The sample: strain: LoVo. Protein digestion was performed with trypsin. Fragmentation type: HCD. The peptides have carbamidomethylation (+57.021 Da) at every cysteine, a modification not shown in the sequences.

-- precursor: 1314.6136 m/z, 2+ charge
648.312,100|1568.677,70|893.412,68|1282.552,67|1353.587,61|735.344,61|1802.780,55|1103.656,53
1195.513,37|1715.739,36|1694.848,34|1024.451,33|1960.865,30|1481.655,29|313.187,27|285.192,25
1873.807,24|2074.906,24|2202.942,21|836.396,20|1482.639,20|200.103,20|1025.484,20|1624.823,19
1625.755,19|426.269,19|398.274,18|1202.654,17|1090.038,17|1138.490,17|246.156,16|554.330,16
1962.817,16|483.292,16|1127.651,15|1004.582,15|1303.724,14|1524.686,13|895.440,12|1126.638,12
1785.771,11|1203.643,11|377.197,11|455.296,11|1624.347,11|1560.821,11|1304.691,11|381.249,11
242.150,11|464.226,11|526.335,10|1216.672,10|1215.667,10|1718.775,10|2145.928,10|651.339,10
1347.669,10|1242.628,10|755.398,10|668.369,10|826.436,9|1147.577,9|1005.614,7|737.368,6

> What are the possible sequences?
AAGLLGANSASFSQASGNMGTSPSSMAR
Estimated confidence: 99%

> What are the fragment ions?
200.103 b3, 242.150 internal-AGL, 246.156 y2, 285.192 a4, 313.187 b4, 377.197 y3, 398.274 a5, 426.269 b5, 455.296 a6, 464.226 y4, 483.292 b6, 526.335 a7, 554.330 b7, 648.312 y6, 651.339 b8-NH3, 668.369 b8, 735.344 y7, 755.398 b9, 826.436 b10, 836.396 y8, 893.412 y9, 1024.451 y10, 1138.490 y11, 1147.577 b13, 1195.513 y12, 1282.552 y13, 1353.587 y14, 1481.655 y15, 1568.677 y16, 1715.739 y17, 1718.775 b19-NH3, 1785.771 y18-NH3, 1802.780 y18, 1873.807 y19, 1960.865 y20, 2074.906 y21, 2145.928 y22, 2202.942 y23

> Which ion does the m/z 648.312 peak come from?
m/z: 648.312 | Ion: y6 | Description: the last 6 residues (PSSMAR), charge 1+

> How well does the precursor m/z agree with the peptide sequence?
Calculation gives m/z 1314.6107, hence an error of +2.2 ppm.